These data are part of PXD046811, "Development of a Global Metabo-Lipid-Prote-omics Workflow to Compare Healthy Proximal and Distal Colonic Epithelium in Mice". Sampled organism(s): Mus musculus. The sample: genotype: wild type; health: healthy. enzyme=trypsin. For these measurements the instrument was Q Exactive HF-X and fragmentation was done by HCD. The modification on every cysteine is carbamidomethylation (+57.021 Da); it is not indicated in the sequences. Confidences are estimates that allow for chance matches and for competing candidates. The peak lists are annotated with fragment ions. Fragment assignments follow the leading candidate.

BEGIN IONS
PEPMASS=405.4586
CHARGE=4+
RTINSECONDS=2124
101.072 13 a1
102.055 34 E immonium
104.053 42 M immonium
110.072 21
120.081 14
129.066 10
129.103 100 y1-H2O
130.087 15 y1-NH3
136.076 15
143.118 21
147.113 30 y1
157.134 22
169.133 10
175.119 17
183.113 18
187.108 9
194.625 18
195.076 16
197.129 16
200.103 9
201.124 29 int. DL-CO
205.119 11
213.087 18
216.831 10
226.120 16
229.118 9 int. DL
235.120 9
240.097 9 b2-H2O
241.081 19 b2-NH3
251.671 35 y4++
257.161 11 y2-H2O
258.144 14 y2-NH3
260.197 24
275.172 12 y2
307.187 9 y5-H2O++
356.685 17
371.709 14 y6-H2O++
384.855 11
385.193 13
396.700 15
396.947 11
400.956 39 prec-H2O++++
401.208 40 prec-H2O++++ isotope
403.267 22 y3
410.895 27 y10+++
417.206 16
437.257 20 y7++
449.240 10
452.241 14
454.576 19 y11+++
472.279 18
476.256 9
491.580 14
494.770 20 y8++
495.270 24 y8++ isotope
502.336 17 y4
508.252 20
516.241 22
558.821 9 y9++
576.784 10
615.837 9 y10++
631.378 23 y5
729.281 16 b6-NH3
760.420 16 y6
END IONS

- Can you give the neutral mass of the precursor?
  Using (m/z − 1.00728) × 4, the mass is 1617.805 Da.

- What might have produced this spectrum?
  QEMNKDLEEVKQK
Reliability: 0.99
Not ruled out: n/a

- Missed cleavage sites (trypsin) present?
  It contains 2, located after K5 and K11.

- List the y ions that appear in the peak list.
  y1, y2, y3, y4, y5, y6, y7, y8, y9, y10 and y11.